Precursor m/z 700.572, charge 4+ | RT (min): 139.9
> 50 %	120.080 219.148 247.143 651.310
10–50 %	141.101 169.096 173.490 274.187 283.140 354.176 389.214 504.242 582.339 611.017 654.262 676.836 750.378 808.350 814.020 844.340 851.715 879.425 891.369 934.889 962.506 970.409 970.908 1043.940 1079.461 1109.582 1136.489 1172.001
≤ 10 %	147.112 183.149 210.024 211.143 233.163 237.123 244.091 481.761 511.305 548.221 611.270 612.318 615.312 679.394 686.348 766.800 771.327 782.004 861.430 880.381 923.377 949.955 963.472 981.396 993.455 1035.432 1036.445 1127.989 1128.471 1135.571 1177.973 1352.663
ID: FVLPANAFASPLQNPDNHC[Carbamidomethyl]FC[Carbamidomethyl]TEK and a sodium ion in place of a proton (+21.982 Da), position not fixed by the fragments (prob. 0.90)
Protein match: Platelet glycoprotein 4 (Cd36, Q08857)
Fragment assignments:
120.080,imm F
141.101,internal PA-CO
147.112,y1
169.096,internal PA
183.149,internal LP-CO
211.143,internal LP
219.148,a2
247.143,b2
283.140,internal PAN
354.176,internal PANA
548.221,y8^2
814.020,y21^3
844.340,y6
851.715,y22^3
891.369,y14^2
934.889,y15^2
970.409,y16^2
970.908,y16^2 iso1
981.396,y7
1035.432,y17-NH3^2
1043.940,y17^2
1079.461,y18^2
1136.489,y19^2
1172.001,y20^2

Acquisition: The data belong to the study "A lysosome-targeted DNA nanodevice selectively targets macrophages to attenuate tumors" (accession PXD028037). The sample derives from Mus musculus. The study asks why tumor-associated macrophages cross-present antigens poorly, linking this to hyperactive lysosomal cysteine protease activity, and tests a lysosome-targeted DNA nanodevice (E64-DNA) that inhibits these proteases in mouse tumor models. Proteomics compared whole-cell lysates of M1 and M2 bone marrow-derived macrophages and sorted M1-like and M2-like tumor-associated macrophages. Proteins were subjected to digestion with trypsin. Fragmentation by HCD; spectra measured on Orbitrap Fusion Lumos.